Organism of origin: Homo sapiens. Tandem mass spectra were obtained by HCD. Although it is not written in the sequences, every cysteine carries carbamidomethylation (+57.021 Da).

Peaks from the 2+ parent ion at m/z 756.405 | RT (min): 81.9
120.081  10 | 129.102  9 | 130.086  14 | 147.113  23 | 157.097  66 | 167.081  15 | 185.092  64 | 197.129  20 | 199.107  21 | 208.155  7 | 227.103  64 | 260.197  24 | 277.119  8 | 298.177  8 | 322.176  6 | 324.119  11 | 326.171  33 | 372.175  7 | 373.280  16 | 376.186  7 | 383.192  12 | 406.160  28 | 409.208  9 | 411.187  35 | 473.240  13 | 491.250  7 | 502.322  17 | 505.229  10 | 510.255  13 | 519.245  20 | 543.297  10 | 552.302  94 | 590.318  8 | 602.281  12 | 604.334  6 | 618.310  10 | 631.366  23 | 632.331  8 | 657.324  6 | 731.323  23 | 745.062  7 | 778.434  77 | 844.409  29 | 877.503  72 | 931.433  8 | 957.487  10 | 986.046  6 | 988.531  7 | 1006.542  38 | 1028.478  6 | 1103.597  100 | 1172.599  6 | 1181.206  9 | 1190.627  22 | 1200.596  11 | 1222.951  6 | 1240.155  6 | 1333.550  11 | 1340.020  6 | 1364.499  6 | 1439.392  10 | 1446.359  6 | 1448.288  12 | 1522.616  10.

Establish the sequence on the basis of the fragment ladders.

A precursor at m/z 756.405 with charge 2+ means a neutral mass of 1510.795 Da.

We read the y series from the C-terminus, starting from water plus a proton (19.018):
y1 147.113: +128.095 = K
y2 260.197: +113.084 = L/I
y3 373.280: +113.083 = L/I
y4 502.322: +129.042 = E
y5 631.366: +129.044 = E
y6 778.434: +147.068 = F
y7 877.503: +99.069 = V
y8 1006.542: +129.039 = E
y9 1103.597: +97.055 = P
y10 1190.627: +87.030 = S
From the end of the y ladder to the whole peptide (MH+): 321.18 = unidentified residues

The b-ion series, read from the N-terminus, with a start of 1.007 (one proton):
b(n) 322.176: +321.169 = unidentified residues
b(n) 409.208: +87.032 = S

From these steps alone: <gap 321.169>SPEVFEELLK. Any L could be I.

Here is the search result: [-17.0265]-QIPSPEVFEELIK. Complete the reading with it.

- [-17.0265]-QIP: calculated 321.169, observed 321.169
Total: 1510.792 Da calculated, 1510.795 Da from the precursor.

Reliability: 99%
Ions assigned: 1103.597 [y9] | 552.302 [y9(2+)] | 778.434 [y6] | 877.503 [y7] | 157.097 [int(PS-CO)] | 227.103 [int(PE)] | 185.092 [int(PS)] | 1006.542 [y8] | 411.187 [int(PSPE)] | 326.171 [int(PEV)] | 406.160 [int(FEE)] | 260.197 [y2] | 147.113 [y1] | 731.323 [int(PEVFEE)] | 631.366 [y5] | 1190.627 [y10] | 199.107 [int(PE-CO)] | 519.245 [int(FEEL)] | 197.129 [a2] | 502.322 [y4] | 373.280 [y3] | 167.081 [int(PS-H2O)] | 130.086 [y1-NH3] | 510.255 [int(PSPEV)] | 473.240 [int(PEVF)] | 602.281 [int(PEVFE)] | 120.081 [F immonium] | 505.229 [int(EVFE)] | 543.297 [y9-H2O(2+)] | 409.208 [b4] | 129.102 [y1-H2O] | 277.119 [int(FE)] | 298.177 [int(IPS)] | 988.531 [y8-H2O] | 372.175 [int(EEL)] | 376.186 [int(EVF)] | 322.176 [b3] | 657.324 [int(PSPEVF)]